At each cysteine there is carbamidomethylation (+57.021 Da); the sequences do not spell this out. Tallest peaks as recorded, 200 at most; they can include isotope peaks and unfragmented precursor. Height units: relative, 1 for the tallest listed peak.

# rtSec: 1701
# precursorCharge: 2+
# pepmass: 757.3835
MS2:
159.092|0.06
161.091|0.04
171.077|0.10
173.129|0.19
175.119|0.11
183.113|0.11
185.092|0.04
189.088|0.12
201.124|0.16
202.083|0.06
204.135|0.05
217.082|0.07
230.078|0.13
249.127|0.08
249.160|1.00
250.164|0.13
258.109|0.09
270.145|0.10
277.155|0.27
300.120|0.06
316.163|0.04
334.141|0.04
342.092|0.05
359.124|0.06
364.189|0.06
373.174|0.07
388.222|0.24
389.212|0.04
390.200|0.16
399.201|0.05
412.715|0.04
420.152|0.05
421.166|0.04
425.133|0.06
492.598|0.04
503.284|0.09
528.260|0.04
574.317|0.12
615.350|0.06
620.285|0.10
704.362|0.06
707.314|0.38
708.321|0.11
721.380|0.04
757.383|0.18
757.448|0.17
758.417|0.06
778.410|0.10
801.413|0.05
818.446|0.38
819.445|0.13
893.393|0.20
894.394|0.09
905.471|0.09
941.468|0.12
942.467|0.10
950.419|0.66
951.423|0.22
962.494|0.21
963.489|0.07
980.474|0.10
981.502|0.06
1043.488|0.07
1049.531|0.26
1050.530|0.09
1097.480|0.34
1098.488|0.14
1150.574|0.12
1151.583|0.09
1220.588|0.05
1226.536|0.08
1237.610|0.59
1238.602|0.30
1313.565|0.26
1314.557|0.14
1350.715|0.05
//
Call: YISTSGSPFALNEK - 0.99
Mods: none
Calculated monoisotopic mass: 1512.7460 Da
Precursor error: +4.2 ppm
Share of listed intensity explained: 48%
Bond coverage: 11 of 13
Measured neutral mass: 1512.752 Da
Annotation: 390.200 (y3) | 503.284 (y4) | 574.317 (y5) | 721.380 (y6) | 818.446 (y7) | 905.471 (y8) | 962.494 (y9) | 1049.531 (y10) | 1150.574 (y11) | 1237.610 (y12) | 1350.715 (y13) | 277.155 (b2) | 364.189 (b3) | 373.174 (y3-NH3) | 704.362 (y6-NH3) | 801.413 (y7-NH3) | 1220.588 (b12-H2O) | 249.160 (a2) | 757.383 (p++) | 161.091 (ST-CO internal) | 171.077 (ST-H2O internal) | 173.129 (IS-CO internal) | 183.113 (IS-H2O internal) | 185.092 (SP internal) | 189.088 (ST internal) | 201.124 (IS internal) | 250.164 (a2 isotope) | 819.445 (y7 isotope) | 1050.530 (y10 isotope) | 1151.583 (y11 isotope)

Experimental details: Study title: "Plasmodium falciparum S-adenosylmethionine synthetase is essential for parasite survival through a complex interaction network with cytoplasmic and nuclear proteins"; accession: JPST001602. The sample: organism: Plasmodium falciparum; strain: NF54; extract: streptavidin pull-down of biotinylated proteins; method: nanoLC-MS/MS Orbitrap Exploris 480 DDA positive mode. Digestion was done with trypsin. Fragmentation type: HCD.